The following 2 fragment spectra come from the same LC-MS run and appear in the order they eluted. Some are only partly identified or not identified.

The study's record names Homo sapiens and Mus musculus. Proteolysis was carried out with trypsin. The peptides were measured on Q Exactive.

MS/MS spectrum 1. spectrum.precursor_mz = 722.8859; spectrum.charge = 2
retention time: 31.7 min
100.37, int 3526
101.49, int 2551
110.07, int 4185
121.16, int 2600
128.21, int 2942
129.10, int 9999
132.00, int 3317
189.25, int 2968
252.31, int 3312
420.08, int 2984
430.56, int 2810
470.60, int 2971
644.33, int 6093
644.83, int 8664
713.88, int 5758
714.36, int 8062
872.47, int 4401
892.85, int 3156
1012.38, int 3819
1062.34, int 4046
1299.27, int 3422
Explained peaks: -
Best candidate: unassigned
Measured neutral mass: 1443.757 Da

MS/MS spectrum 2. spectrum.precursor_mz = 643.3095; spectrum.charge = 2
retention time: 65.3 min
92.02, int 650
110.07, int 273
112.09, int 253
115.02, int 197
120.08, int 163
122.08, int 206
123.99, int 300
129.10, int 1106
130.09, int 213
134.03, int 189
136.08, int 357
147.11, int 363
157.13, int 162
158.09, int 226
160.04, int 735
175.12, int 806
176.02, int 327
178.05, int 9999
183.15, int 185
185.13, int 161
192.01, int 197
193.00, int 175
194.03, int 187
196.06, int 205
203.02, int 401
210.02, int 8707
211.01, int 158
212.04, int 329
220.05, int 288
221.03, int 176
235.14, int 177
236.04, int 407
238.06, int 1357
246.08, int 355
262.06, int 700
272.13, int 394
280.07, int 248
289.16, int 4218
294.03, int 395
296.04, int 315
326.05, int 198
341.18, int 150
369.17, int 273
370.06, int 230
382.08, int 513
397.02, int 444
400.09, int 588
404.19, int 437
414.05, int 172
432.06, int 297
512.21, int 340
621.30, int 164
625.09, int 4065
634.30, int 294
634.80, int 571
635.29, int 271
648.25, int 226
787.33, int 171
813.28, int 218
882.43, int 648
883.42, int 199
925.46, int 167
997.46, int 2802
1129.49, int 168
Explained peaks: -
Best candidate: none found
Measured neutral mass: 1284.604 Da